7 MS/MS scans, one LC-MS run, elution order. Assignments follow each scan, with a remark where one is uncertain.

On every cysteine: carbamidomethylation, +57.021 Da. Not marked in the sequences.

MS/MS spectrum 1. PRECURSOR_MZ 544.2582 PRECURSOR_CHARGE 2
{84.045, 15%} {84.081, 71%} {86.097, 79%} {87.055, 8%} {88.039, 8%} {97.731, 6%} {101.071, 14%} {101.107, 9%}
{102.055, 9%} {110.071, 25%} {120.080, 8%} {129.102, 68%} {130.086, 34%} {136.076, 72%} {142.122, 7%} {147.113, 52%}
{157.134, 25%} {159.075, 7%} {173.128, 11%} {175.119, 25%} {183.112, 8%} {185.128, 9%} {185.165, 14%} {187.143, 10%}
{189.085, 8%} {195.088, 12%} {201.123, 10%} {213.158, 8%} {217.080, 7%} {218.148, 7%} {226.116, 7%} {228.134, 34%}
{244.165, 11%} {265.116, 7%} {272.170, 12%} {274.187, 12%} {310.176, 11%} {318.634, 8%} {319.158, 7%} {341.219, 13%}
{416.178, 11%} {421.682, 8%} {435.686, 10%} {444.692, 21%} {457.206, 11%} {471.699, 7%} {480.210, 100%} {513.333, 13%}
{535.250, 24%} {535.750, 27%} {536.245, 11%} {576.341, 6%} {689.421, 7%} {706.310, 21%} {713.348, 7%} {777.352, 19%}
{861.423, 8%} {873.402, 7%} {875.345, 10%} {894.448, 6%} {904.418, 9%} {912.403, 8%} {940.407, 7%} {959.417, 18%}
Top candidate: VLAGQEYAAK + a calcium ion in place of two protons (+37.947 Da) (site open)
Estimated confidence: weak
Alternatives: none found
Assignments:
{84.045, 15%}(Q-NH3 immonium) {84.081, 71%}(K-NH3 immonium) {86.097, 79%}(L/I immonium) {87.055, 8%}(?) {88.039, 8%}(?) {97.731, 6%}(?) {101.071, 14%}(Q immonium) {101.107, 9%}(K immonium)
{102.055, 9%}(?) {110.071, 25%}(?) {120.080, 8%}(?) {129.102, 68%}(y(1)-H2O) {130.086, 34%}(y(1)-NH3) {136.076, 72%}(Y immonium) {142.122, 7%}(?) {147.113, 52%}(y(1))
{157.134, 25%}(?) {159.075, 7%}(?) {173.128, 11%}(?) {175.119, 25%}(?) {183.112, 8%}(?) {185.128, 9%}(?) {185.165, 14%}(a(2)) {187.143, 10%}(?)
{189.085, 8%}(?) {195.088, 12%}(?) {201.123, 10%}(y(2)-NH3) {213.158, 8%}(b(2)) {217.080, 7%}(?) {218.148, 7%}(y(2)) {226.116, 7%}(?) {228.134, 34%}(?)
{244.165, 11%}(?) {265.116, 7%}(?) {272.170, 12%}(?) {274.187, 12%}(?) {310.176, 11%}(?) {318.634, 8%}(?) {319.158, 7%}(?) {341.219, 13%}(b(4))
{416.178, 11%}(?) {421.682, 8%}(?) {435.686, 10%}(?) {444.692, 21%}(?) {457.206, 11%}(?) {471.699, 7%}(?) {480.210, 100%}(?) {513.333, 13%}(?)
{535.250, 24%}(parent-H2O^2) {535.750, 27%}(parent-NH3^2) {536.245, 11%}(?) {576.341, 6%}(?) {689.421, 7%}(?) {706.310, 21%}(?) {713.348, 7%}(?) {777.352, 19%}(?)
{861.423, 8%}(?) {873.402, 7%}(?) {875.345, 10%}(y(8)) {894.448, 6%}(?) {904.418, 9%}(?) {912.403, 8%}(?) {940.407, 7%}(?) {959.417, 18%}(?)

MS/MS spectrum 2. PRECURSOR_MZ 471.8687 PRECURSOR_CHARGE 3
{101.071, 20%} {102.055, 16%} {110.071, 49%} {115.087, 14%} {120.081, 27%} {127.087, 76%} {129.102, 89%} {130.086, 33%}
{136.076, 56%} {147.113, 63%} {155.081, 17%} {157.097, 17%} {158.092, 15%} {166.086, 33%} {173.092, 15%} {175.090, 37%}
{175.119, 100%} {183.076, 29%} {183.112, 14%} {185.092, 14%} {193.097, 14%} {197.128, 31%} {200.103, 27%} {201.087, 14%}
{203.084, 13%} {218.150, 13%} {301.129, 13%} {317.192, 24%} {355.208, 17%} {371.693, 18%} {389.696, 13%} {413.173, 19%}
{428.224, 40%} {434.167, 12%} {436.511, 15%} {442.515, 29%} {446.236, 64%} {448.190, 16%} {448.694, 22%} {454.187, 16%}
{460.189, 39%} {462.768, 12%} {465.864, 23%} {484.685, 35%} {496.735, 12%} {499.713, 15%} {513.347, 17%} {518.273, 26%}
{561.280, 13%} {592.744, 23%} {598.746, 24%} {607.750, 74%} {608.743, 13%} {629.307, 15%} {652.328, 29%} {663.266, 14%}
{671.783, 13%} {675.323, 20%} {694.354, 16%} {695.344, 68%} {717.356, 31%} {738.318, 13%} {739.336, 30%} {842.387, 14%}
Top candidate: AQSELSGAADEAAR plus a calcium ion in place of two protons (+37.947 Da), site not determined
Estimated confidence: weak
Alternatives: none found
Assignments:
{101.071, 20%}(Q immonium) {102.055, 16%}(E immonium) {110.071, 49%}(?) {115.087, 14%}(?) {120.081, 27%}(?) {127.087, 76%}(?) {129.102, 89%}(?) {130.086, 33%}(?)
{136.076, 56%}(?) {147.113, 63%}(?) {155.081, 17%}(?) {157.097, 17%}(?) {158.092, 15%}(y(1)-NH3) {166.086, 33%}(?) {173.092, 15%}(?) {175.090, 37%}(?)
{175.119, 100%}(y(1)) {183.076, 29%}(b(2)-NH3) {183.112, 14%}(?) {185.092, 14%}(?) {193.097, 14%}(?) {197.128, 31%}(?) {200.103, 27%}(b(2)) {201.087, 14%}(?)
{203.084, 13%}(?) {218.150, 13%}(?) {301.129, 13%}(?) {317.192, 24%}(y(3)) {355.208, 17%}(?) {371.693, 18%}(?) {389.696, 13%}(?) {413.173, 19%}(?)
{428.224, 40%}(y(4)-H2O) {434.167, 12%}(y(9)-H2O^2) {436.511, 15%}(?) {442.515, 29%}(?) {446.236, 64%}(y(4)) {448.190, 16%}(y(13)^3) {448.694, 22%}(?) {454.187, 16%}(?)
{460.189, 39%}(?) {462.768, 12%}(?) {465.864, 23%}(parent-H2O^3) {484.685, 35%}(?) {496.735, 12%}(?) {499.713, 15%}(y(10)^2) {513.347, 17%}(?) {518.273, 26%}(?)
{561.280, 13%}(?) {592.744, 23%}(?) {598.746, 24%}(y(12)-H2O^2) {607.750, 74%}(y(12)^2) {608.743, 13%}(?) {629.307, 15%}(?) {652.328, 29%}(?) {663.266, 14%}(y(13)-NH3^2)
{671.783, 13%}(y(13)^2) {675.323, 20%}(?) {694.354, 16%}(?) {695.344, 68%}(?) {717.356, 31%}(?) {738.318, 13%}(?) {739.336, 30%}(?) {842.387, 14%}(?)

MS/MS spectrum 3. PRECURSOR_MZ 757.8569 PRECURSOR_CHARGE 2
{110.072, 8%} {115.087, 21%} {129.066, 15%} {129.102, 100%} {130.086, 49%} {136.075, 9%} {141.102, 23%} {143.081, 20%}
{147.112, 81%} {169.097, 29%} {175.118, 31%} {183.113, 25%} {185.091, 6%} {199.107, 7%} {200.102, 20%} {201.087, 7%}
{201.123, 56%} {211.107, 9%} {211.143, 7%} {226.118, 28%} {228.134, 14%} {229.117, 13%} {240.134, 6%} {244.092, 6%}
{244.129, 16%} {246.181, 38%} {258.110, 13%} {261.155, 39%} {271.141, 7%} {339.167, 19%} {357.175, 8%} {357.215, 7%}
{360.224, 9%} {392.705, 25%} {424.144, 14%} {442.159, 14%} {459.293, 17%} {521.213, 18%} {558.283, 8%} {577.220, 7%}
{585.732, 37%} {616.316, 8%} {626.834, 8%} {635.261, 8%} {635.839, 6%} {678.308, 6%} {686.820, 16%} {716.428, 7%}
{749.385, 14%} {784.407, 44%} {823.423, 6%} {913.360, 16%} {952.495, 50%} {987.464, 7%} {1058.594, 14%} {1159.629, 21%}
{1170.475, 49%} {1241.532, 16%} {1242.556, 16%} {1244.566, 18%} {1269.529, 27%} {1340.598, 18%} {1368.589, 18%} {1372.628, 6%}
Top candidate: AAGAEEYAQQEVVK and a sodium ion in place of a proton (+21.982 Da), position not fixed by the fragments
Estimated confidence: strong
Alternatives: none found
From protein: 2',3'-cyclic-nucleotide 3'-phosphodiesterase (Cnp, P16330) | Organism: Mus musculus
Assignments:
{110.072, 8%}(?) {115.087, 21%}(a(2)) {129.066, 15%}(?) {129.102, 100%}(y(1)-H2O) {130.086, 49%}(y(1)-NH3) {136.075, 9%}(Y immonium) {141.102, 23%}(?) {143.081, 20%}(b(2))
{147.112, 81%}(y(1)) {169.097, 29%}(?) {175.118, 31%}(?) {183.113, 25%}(?) {185.091, 6%}(?) {199.107, 7%}(?) {200.102, 20%}(b(3)) {201.087, 7%}(?)
{201.123, 56%}(?) {211.107, 9%}(?) {211.143, 7%}(?) {226.118, 28%}(?) {228.134, 14%}(?) {229.117, 13%}(?) {240.134, 6%}(?) {244.092, 6%}(?)
{244.129, 16%}(?) {246.181, 38%}(y(2)) {258.110, 13%}(?) {261.155, 39%}(?) {271.141, 7%}(b(4)) {339.167, 19%}(internal QEV-H2O) {357.175, 8%}(internal QEV) {357.215, 7%}(?)
{360.224, 9%}(?) {392.705, 25%}(?) {424.144, 14%}(?) {442.159, 14%}(?) {459.293, 17%}(?) {521.213, 18%}(?) {558.283, 8%}(?) {577.220, 7%}(?)
{585.732, 37%}(?) {616.316, 8%}(?) {626.834, 8%}(?) {635.261, 8%}(?) {635.839, 6%}(?) {678.308, 6%}(y(12)-NH3^2) {686.820, 16%}(y(12)^2) {716.428, 7%}(?)
{749.385, 14%}(?) {784.407, 44%}(y(7)-NH3) {823.423, 6%}(?) {913.360, 16%}(b(9)) {952.495, 50%}(?) {987.464, 7%}(?) {1058.594, 14%}(?) {1159.629, 21%}(?)
{1170.475, 49%}(b(11)) {1241.532, 16%}(a(12)) {1242.556, 16%}(?) {1244.566, 18%}(y(10)) {1269.529, 27%}(b(12)) {1340.598, 18%}(a(13)) {1368.589, 18%}(b(13)) {1372.628, 6%}(y(12))

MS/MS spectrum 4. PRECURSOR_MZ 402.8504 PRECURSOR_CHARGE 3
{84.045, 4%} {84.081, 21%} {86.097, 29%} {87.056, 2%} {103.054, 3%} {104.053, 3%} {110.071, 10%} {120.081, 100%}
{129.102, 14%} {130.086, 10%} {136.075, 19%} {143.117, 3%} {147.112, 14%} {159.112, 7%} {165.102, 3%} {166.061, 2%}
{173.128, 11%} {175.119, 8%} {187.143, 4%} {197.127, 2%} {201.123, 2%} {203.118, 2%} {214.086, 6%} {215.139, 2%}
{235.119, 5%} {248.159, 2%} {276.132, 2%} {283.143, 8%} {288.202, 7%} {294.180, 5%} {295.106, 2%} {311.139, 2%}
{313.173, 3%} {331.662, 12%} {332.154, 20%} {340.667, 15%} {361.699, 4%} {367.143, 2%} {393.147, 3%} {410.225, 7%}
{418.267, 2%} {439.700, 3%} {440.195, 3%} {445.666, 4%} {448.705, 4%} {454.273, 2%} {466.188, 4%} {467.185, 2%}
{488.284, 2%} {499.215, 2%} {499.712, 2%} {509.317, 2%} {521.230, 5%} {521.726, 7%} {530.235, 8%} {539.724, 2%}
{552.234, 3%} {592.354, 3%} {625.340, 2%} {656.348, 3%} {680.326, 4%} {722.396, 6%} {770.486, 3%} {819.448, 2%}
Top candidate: FYTDPVEAVK with a calcium ion in place of two protons (+37.947 Da) (unlocalised)
Estimated confidence: strong
Alternatives: none found
From protein: Succinyl-CoA:3-ketoacid coenzyme A transferase 1, mitochondrial (Oxct1, Q9D0K2) | Organism: Mus musculus
Assignments:
{84.045, 4%}(?) {84.081, 21%}(K-NH3 immonium) {86.097, 29%}(?) {87.056, 2%}(?) {103.054, 3%}(?) {104.053, 3%}(?) {110.071, 10%}(?) {120.081, 100%}(F immonium)
{129.102, 14%}(y(1)-H2O) {130.086, 10%}(y(1)-NH3) {136.075, 19%}(Y immonium) {143.117, 3%}(?) {147.112, 14%}(y(1)) {159.112, 7%}(y(3)^2) {165.102, 3%}(?) {166.061, 2%}(?)
{173.128, 11%}(?) {175.119, 8%}(?) {187.143, 4%}(?) {197.127, 2%}(internal PV) {201.123, 2%}(?) {203.118, 2%}(?) {214.086, 6%}(?) {215.139, 2%}(?)
{235.119, 5%}(?) {248.159, 2%}(?) {276.132, 2%}(?) {283.143, 8%}(a(2)) {288.202, 7%}(?) {294.180, 5%}(?) {295.106, 2%}(?) {311.139, 2%}(b(2))
{313.173, 3%}(?) {331.662, 12%}(y(6)-H2O^2) {332.154, 20%}(y(6)-NH3^2) {340.667, 15%}(y(6)^2) {361.699, 4%}(?) {367.143, 2%}(?) {393.147, 3%}(?) {410.225, 7%}(?)
{418.267, 2%}(?) {439.700, 3%}(y(8)-H2O^2) {440.195, 3%}(y(8)-NH3^2) {445.666, 4%}(?) {448.705, 4%}(y(8)^2) {454.273, 2%}(?) {466.188, 4%}(?) {467.185, 2%}(y(4)-NH3)
{488.284, 2%}(?) {499.215, 2%}(?) {499.712, 2%}(?) {509.317, 2%}(?) {521.230, 5%}(y(9)-H2O^2) {521.726, 7%}(y(9)-NH3^2) {530.235, 8%}(y(9)^2) {539.724, 2%}(?)
{552.234, 3%}(?) {592.354, 3%}(?) {625.340, 2%}(?) {656.348, 3%}(?) {680.326, 4%}(y(6)) {722.396, 6%}(?) {770.486, 3%}(?) {819.448, 2%}(?)

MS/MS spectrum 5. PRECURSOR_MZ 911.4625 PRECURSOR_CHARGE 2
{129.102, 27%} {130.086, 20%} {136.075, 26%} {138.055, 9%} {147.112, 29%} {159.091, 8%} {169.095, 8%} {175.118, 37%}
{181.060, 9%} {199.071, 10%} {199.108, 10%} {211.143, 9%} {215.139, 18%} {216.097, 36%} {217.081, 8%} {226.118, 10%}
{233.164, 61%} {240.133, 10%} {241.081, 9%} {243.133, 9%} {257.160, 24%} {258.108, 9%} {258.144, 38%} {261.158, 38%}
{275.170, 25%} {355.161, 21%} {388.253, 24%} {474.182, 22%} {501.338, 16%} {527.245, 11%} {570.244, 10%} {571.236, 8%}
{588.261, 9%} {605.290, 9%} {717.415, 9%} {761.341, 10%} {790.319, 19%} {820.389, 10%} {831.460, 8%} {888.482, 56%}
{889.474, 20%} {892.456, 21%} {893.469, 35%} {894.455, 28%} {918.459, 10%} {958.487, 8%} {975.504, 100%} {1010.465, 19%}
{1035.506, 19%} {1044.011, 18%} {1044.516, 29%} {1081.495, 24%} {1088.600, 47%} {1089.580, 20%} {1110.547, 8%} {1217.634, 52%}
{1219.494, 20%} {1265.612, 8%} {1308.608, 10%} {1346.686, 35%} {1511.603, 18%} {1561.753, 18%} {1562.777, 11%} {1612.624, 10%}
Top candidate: LFSQEELSGNSELIQK
Estimated confidence: very strong
Alternatives: none found
From protein: Protein NDRG2 (Ndrg2, Q9QYG0) | Organism: Mus musculus | Cleavage: one end was not made by the enzyme | Order not shown by the fragments: L1-F2, S3-Q4, S11-E12
Assignments:
{129.102, 27%}(y(1)-H2O) {130.086, 20%}(y(1)-NH3) {136.075, 26%}(?) {138.055, 9%}(?) {147.112, 29%}(y(1)) {159.091, 8%}(?) {169.095, 8%}(?) {175.118, 37%}(?)
{181.060, 9%}(?) {199.071, 10%}(internal SE-H2O) {199.108, 10%}(?) {211.143, 9%}(?) {215.139, 18%}(internal EL-CO) {216.097, 36%}(internal SQ) {217.081, 8%}(internal SE) {226.118, 10%}(?)
{233.164, 61%}(a(2)) {240.133, 10%}(?) {241.081, 9%}(?) {243.133, 9%}(internal EL) {257.160, 24%}(y(2)-H2O) {258.108, 9%}(internal QE) {258.144, 38%}(y(2)-NH3) {261.158, 38%}(b(2))
{275.170, 25%}(y(2)) {355.161, 21%}(?) {388.253, 24%}(y(3)) {474.182, 22%}(internal SQEE) {501.338, 16%}(y(4)) {527.245, 11%}(?) {570.244, 10%}(?) {571.236, 8%}(?)
{588.261, 9%}(b(5)-NH3) {605.290, 9%}(b(5)) {717.415, 9%}(y(6)) {761.341, 10%}(?) {790.319, 19%}(?) {820.389, 10%}(?) {831.460, 8%}(y(7)) {888.482, 56%}(y(8))
{889.474, 20%}(?) {892.456, 21%}(?) {893.469, 35%}(?) {894.455, 28%}(?) {918.459, 10%}(?) {958.487, 8%}(y(9)-NH3) {975.504, 100%}(y(9)) {1010.465, 19%}(?)
{1035.506, 19%}(?) {1044.011, 18%}(?) {1044.516, 29%}(?) {1081.495, 24%}(?) {1088.600, 47%}(y(10)) {1089.580, 20%}(?) {1110.547, 8%}(?) {1217.634, 52%}(y(11))
{1219.494, 20%}(?) {1265.612, 8%}(?) {1308.608, 10%}(?) {1346.686, 35%}(y(12)) {1511.603, 18%}(?) {1561.753, 18%}(y(14)) {1562.777, 11%}(?) {1612.624, 10%}(?)

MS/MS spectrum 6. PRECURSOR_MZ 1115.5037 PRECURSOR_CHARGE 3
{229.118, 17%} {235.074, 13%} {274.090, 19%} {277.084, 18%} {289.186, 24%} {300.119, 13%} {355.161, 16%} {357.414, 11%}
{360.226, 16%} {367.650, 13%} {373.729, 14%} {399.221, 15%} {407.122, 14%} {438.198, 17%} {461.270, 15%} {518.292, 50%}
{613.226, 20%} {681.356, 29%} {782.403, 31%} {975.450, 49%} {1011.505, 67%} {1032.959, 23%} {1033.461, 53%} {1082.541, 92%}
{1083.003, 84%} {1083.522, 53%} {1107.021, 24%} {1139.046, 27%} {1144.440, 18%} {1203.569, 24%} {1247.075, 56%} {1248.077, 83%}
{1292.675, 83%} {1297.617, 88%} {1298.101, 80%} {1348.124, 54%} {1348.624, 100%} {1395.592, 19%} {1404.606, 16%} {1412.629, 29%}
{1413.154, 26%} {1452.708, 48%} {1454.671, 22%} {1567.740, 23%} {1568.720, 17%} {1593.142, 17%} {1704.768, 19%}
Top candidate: LDGSM[Oxidation]ETTSEIVDSASHDCPLATQTYGTAAAK at M+1
Estimated confidence: very strong
Alternatives: none found
From protein: WD repeat domain phosphoinositide-interacting protein 2 (Wipi2, Q80W47) | Organism: Mus musculus | Order not shown by the fragments: L1-D2, G3-M5, I11-V12, S14-S16, P20-L21, T23-Q24, A30-K32
Assignments:
{229.118, 17%}(b(2)) {235.074, 13%}(internal SM[Oxidation]) {274.090, 19%}(?) {277.084, 18%}(internal M[Oxidation]E) {289.186, 24%}(y(3)) {300.119, 13%}(?) {355.161, 16%}(b(4)-H2O) {357.414, 11%}(?)
{360.226, 16%}(y(4)) {367.650, 13%}(?) {373.729, 14%}(?) {399.221, 15%}(?) {407.122, 14%}(internal DGSM[Oxidation]) {438.198, 17%}(?) {461.270, 15%}(y(5)) {518.292, 50%}(y(6))
{613.226, 20%}(?) {681.356, 29%}(y(7)) {782.403, 31%}(y(8)) {975.450, 49%}(y(19)^2) {1011.505, 67%}(y(10)) {1032.959, 23%}(y(20)^2) {1033.461, 53%}(y(20)^2+i) {1082.541, 92%}(y(11))
{1083.003, 84%}(?) {1083.522, 53%}(?) {1107.021, 24%}(?) {1139.046, 27%}(y(22)^2) {1144.440, 18%}(?) {1203.569, 24%}(y(23)^2) {1247.075, 56%}(y(24)^2) {1248.077, 83%}(?)
{1292.675, 83%}(y(13)) {1297.617, 88%}(y(25)^2) {1298.101, 80%}(?) {1348.124, 54%}(y(26)^2) {1348.624, 100%}(y(26)^2+i) {1395.592, 19%}(?) {1404.606, 16%}(b(26)-H2O^2) {1412.629, 29%}(y(27)^2)
{1413.154, 26%}(?) {1452.708, 48%}(y(14)) {1454.671, 22%}(?) {1567.740, 23%}(y(15)) {1568.720, 17%}(?) {1593.142, 17%}(?) {1704.768, 19%}(y(16))

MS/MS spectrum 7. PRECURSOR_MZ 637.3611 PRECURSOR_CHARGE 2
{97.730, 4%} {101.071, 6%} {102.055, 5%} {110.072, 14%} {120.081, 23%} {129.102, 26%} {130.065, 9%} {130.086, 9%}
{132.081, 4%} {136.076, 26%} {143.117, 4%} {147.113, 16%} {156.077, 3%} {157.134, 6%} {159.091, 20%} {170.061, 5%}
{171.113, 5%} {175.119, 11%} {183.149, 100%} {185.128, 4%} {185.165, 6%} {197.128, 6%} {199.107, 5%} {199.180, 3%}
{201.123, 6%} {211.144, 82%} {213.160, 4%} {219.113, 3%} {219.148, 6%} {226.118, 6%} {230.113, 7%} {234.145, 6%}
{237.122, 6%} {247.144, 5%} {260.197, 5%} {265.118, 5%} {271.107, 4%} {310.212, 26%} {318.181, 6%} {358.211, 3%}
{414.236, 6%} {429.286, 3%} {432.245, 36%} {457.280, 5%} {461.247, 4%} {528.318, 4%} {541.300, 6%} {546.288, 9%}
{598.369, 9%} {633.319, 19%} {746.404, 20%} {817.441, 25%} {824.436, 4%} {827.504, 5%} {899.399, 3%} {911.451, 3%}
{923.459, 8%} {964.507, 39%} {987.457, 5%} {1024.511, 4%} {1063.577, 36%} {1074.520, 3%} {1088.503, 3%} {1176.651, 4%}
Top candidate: PIVFALSNPTSK
Estimated confidence: very strong
Alternatives: none found
From protein: NADP-dependent malic enzyme, mitochondrial (Me3, Q8BMF3) | Organism: Mus musculus | Order not shown by the fragments: P9-T10
Assignments:
{97.730, 4%}(?) {101.071, 6%}(?) {102.055, 5%}(?) {110.072, 14%}(?) {120.081, 23%}(F immonium) {129.102, 26%}(y(1)-H2O) {130.065, 9%}(?) {130.086, 9%}(y(1)-NH3)
{132.081, 4%}(?) {136.076, 26%}(?) {143.117, 4%}(?) {147.113, 16%}(y(1)) {156.077, 3%}(?) {157.134, 6%}(internal AL-CO) {159.091, 20%}(?) {170.061, 5%}(?)
{171.113, 5%}(internal PT-CO) {175.119, 11%}(?) {183.149, 100%}(a(2)) {185.128, 4%}(internal AL) {185.165, 6%}(internal IV-CO) {197.128, 6%}(?) {199.107, 5%}(internal PT) {199.180, 3%}(?)
{201.123, 6%}(internal LS) {211.144, 82%}(b(2)) {213.160, 4%}(internal IV) {219.113, 3%}(internal FA) {219.148, 6%}(internal VF-CO) {226.118, 6%}(?) {230.113, 7%}(?) {234.145, 6%}(y(2))
{237.122, 6%}(?) {247.144, 5%}(internal VF) {260.197, 5%}(?) {265.118, 5%}(?) {271.107, 4%}(?) {310.212, 26%}(b(3)) {318.181, 6%}(internal VFA) {358.211, 3%}(?)
{414.236, 6%}(y(4)-H2O) {429.286, 3%}(a(4)) {432.245, 36%}(y(4)) {457.280, 5%}(b(4)) {461.247, 4%}(?) {528.318, 4%}(b(5)) {541.300, 6%}(?) {546.288, 9%}(y(5))
{598.369, 9%}(?) {633.319, 19%}(y(6)) {746.404, 20%}(y(7)) {817.441, 25%}(y(8)) {824.436, 4%}(?) {827.504, 5%}(?) {899.399, 3%}(?) {911.451, 3%}(?)
{923.459, 8%}(?) {964.507, 39%}(y(9)) {987.457, 5%}(?) {1024.511, 4%}(?) {1063.577, 36%}(y(10)) {1074.520, 3%}(?) {1088.503, 3%}(?) {1176.651, 4%}(y(11))

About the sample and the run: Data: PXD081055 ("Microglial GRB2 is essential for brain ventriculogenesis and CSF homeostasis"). Derived from Mus musculus. Digestion enzyme: trypsin. Instrument and fragmentation method: Q Exactive Plus, HCD.